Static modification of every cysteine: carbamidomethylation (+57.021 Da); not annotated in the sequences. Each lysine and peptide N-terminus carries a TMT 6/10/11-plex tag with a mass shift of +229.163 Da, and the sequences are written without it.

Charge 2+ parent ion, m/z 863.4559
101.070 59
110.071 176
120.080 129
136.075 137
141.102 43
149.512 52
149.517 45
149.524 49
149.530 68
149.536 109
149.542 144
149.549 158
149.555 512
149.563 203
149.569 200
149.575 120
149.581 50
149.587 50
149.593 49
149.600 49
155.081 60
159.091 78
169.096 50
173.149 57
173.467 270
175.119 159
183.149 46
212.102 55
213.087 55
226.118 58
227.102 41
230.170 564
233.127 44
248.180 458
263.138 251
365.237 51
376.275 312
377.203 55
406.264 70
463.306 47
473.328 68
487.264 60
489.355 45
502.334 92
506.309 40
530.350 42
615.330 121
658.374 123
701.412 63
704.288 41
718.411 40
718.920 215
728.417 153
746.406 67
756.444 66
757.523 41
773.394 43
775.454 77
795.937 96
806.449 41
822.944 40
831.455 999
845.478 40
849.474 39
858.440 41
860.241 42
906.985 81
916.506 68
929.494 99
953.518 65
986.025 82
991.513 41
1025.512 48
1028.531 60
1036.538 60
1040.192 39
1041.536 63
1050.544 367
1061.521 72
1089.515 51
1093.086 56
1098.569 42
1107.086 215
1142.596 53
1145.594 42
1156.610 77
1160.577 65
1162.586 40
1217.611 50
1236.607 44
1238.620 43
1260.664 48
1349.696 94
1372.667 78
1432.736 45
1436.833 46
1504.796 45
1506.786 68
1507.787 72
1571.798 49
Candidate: M[Oxidation]FNATAVEDLITR
Posterior probability: 90%
Other possibilities: n/a
Formula: C72[13C]4H125N18[15N]O24S
Mass error: +0.1 ppm
Bonds covered: 6 of 12
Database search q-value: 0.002
From protein: Thiamine thiazole synthase (CTHT_0017160, G0S2G6)
Organism: Chaetomium thermophilum
Peak assignments: 120.080 imm F, 175.119 y_1+, 230.170 whole tag, 377.203 b_1+, 502.334 y_4+, 746.406 y_6+, 831.455 precursor-CH4SO++, 845.478 y_7+, 916.506 y_8+, 1160.577 b_9-CH4SO+, 1349.696 y_12+, 1432.736 b_11-H2O+

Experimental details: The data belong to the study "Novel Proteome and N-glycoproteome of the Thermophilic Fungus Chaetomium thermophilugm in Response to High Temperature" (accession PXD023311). The sample is from Thermochaetoides thermophila. Sample conditions: strain: CGMCC 3.17990; material: mycelium; medium: CCM medium; time: 3 days growth; temperature: 30, 50 and 55 °C mixed in one TMT set; fraction: 8. Cleavage enzyme: trypsin. Tandem mass spectra were obtained on Q Exactive Plus by means of HCD fragmentation.